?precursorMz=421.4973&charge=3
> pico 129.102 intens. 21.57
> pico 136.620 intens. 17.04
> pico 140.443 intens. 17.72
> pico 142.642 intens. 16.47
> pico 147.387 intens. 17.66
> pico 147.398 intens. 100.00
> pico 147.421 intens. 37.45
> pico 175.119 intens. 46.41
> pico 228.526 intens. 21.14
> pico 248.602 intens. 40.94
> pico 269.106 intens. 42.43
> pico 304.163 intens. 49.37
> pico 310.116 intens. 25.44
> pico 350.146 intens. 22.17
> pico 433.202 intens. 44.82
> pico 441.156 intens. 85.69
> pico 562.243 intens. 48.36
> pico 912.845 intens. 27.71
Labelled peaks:
* 175.119 = y1
* 304.163 = y2
* 433.202 = y3
* 562.243 = y4
* 269.106 = b2
* 441.156 = b4
* 310.116 = internal HDG
Leading candidate: MHDGMEEEER [99%]
Molecular formula: C48H75N15O21S2 | Calculated mass: 1261.4703 Da | Error: -0.2 ppm | Intensity explained: 50% | Bonds covered: 6 of 9 | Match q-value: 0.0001 | Protein: Zinc finger RNA-binding protein isoform X1 (LOC113503285, A0A7E5WJM6) | Location: 488-497 | Order not shown by the fragments: M1-H2, D3-G4, M5-E6

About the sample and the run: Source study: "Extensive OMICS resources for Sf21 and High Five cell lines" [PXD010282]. Organisms in this study: Spodoptera frugiperda and Trichoplusia ni. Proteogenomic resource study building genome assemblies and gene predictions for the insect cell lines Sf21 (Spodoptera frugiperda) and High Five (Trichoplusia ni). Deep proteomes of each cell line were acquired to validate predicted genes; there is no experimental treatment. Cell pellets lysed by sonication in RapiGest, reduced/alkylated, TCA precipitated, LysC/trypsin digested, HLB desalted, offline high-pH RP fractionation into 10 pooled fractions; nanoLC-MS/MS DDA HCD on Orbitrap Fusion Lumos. Conditions of this sample: strain: High Five; material: cells; extract: tryptic peptides, high pH reversed-phase prefractionated; method: MaxQuant Andromeda peak list, HCD FTMS. Proteolytic enzyme: trypsin. Fragments with a clear isotope pattern were recalculated as singly charged ions.